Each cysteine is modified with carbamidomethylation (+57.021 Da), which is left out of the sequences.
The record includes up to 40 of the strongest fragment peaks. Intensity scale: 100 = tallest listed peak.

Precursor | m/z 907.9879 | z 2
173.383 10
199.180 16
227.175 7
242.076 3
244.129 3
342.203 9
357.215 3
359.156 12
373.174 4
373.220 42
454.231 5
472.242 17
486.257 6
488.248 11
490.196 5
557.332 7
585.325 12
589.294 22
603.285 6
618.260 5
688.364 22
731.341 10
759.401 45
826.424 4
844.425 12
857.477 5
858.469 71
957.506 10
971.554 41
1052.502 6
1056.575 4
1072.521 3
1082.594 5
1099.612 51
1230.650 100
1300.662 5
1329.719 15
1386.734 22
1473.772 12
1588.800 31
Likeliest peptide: LIDSGVMQIVAVTDPTR (firm)
Elemental formula: C78H135N21O26S; Monoisotopic mass: 1813.9608 Da; Precursor mass error: +0.3 ppm; Matched intensity: 87%; Backbone bonds with an ion: 13 of 16; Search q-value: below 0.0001; Protein match: Regulatory protein AsnC (asnC, A0A0D8FZ08); Protein positions: 78-94; Species: Ferrimicrobium acidiphilum; Observed mass: 1813.961 Da; Residues whose order the peaks leave open: P15-R17
Fragment annotation: 373.220 -> y3, 488.248 -> y4, 589.294 -> y5, 688.364 -> y6, 759.401 -> y7, 858.469 -> y8, 971.554 -> y9, 1099.612 -> y10, 1230.650 -> y11, 1329.719 -> y12, 1386.734 -> y13, 1473.772 -> y14, 1588.800 -> y15, 227.175 -> b2, 342.203 -> b3, 486.257 -> b5, 585.325 -> b6, 844.425 -> b8, 957.506 -> b9, 1056.575 -> b10, 1082.594 -> y10-NH3, 199.180 -> a2, 557.332 -> a6, 244.129 -> int. SGV, 359.156 -> int. DSGV, 373.174 -> int. IDSG

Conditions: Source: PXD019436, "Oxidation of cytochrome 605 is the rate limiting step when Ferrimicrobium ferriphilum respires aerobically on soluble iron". Species: Ferrimicrobium acidiphilum DSM 19497. Conditions of this sample: strain: DSM 19497; material: cells. Protease used: trypsin. Note that the data were acquired on Orbitrap Fusion with HCD fragmentation.